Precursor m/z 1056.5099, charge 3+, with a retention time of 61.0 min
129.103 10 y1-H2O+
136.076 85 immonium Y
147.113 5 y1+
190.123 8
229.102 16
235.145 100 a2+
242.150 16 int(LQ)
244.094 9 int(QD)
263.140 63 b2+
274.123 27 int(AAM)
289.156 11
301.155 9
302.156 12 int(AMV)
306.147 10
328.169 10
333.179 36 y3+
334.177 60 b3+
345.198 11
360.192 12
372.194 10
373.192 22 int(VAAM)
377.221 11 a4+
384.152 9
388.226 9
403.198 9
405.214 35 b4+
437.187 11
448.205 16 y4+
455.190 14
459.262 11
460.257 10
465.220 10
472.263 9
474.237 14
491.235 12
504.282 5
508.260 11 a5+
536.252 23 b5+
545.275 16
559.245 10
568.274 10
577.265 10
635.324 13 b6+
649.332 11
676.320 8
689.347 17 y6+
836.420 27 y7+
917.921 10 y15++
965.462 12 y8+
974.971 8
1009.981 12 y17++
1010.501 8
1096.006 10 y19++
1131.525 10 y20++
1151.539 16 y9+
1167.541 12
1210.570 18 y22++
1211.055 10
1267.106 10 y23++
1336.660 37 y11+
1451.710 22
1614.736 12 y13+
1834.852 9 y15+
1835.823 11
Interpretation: YVAAMVLSAAGDALGYYN[+0.9840]GKWEFLQDGEK
Confidence in the match: almost certain, 99%
Elemental formula: C145H211N33O45S
Monoisotopic mass: 3166.4958 Da
Precursor mass error: +3.8 ppm
Organism: Homo sapiens
Precursor neutral mass: 3166.508 Da

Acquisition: Sample from Homo sapiens. Digestion protease: trypsin. These are HCD spectra.